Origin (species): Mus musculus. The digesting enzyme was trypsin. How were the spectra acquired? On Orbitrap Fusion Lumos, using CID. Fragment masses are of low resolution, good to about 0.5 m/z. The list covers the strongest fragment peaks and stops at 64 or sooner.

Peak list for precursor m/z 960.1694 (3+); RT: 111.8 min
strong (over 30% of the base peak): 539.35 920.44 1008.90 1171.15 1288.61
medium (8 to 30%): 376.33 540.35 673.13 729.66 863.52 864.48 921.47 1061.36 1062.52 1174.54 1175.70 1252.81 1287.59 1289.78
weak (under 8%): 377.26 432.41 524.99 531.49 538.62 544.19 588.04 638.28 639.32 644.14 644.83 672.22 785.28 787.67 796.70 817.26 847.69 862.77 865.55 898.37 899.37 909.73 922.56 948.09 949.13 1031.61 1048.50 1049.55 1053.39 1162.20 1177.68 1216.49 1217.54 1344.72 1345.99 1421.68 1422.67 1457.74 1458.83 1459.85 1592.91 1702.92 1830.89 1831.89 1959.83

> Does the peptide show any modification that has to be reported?
Yes, the peptide carries a TMT 6/10/11-plex tag on the N-terminus, carbamidomethylation on C4, carbamidomethylation on C5 and a TMT 6/10/11-plex tag on K21.

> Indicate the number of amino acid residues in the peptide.
Its length is 21 residues.

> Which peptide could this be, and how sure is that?
1) [TMT6plex]-PLGC[Carbamidomethyl]C[Carbamidomethyl]MILIGIDEEQGPQVYK[TMT6plex] (confidence 0.99)

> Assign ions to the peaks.
y1 376.33
y1 iso1 377.26
y5 2+ 432.41
y2 539.35
y2 iso1 540.35
y3 638.28
b10 2+ 673.13
b11 2+ 729.66
b5 817.26
y5 863.52
y5 iso1 864.48
y6 920.44
y6 iso1 921.47
b16 2+ 1008.90
y7 1048.50
y7 iso1 1049.55
b7 1061.36
b7 iso1 1062.52
b8 1174.54
y8 1177.68
b9 1287.59
y9-H2O 1288.61
y9-H2O iso1 1289.78
b10 1344.72
y10 1421.68
b11 1457.74
b14 1830.89
b14 iso1 1831.89